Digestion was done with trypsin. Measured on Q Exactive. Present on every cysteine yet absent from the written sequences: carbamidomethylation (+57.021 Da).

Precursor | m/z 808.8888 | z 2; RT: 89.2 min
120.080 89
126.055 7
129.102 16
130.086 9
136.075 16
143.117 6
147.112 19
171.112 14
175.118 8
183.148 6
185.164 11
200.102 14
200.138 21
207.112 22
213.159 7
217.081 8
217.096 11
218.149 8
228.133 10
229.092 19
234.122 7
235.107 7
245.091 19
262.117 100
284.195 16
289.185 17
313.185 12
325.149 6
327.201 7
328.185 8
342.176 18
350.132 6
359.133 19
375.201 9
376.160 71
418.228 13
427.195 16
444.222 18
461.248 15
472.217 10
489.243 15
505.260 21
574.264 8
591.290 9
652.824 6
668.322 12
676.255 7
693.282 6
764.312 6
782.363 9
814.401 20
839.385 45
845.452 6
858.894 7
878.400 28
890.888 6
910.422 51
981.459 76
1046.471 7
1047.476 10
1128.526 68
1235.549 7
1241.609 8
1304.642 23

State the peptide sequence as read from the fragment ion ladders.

The neutral mass of the precursor (m/z 808.8888, 2+) is 1615.763 Da.

Start at 19.018 (water plus a proton) and follow the y series from the C-terminus:
y1 147.112: +128.094 = K
y2 218.149: +71.037 = A
y3 289.185: +71.036 = A
y4 418.228: +129.043 = E
y5 505.260: +87.032 = S
y6 668.322: +163.062 = Y
y7 782.363: +114.041 = N
y8 839.385: +57.022 = G
y9 910.422: +71.037 = A
y10 981.459: +71.037 = A
y11 1128.526: +147.067 = F
y12 1241.609: +113.083 = L/I
MH+ - last y ion: 375.16 = a gap, left open

We read the b series from the N-terminus, starting from a proton (1.007):
b2 262.117: +261.110 = a gap consistent with F + N
b3 376.160: +114.043 = N
b4 489.243: +113.083 = L/I

Partial sequence: <261.110>NLFAAGNYSEAAK. I and L are not distinguished.

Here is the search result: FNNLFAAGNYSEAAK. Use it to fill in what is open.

Gap 261.110 -> FN (261.111)
The peptide's calculated mass is 1615.763 Da.

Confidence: confident, 99%
Peak annotations:
imm(F) 120.080
y1-H2O+ 129.102
y1-NH3+ 130.086
imm(Y) 136.075
y1+ 147.112
int AAG 200.102
y2-H2O+ 200.138
int SE 217.081
y2+ 218.149
int NL 228.133
int NN 229.092
a2+ 234.122
b2-NH3+ 245.091
b2+ 262.117
y3+ 289.185
int NNL 342.176
b3-NH3+ 359.133
int NLF 375.201
b3+ 376.160
y4+ 418.228
a4+ 461.248
b4-NH3+ 472.217
b4+ 489.243
y5+ 505.260
y6+ 668.322
y7+ 782.363
y8+ 839.385
y9+ 910.422
y10+ 981.459
y11+ 1128.526
y12+ 1241.609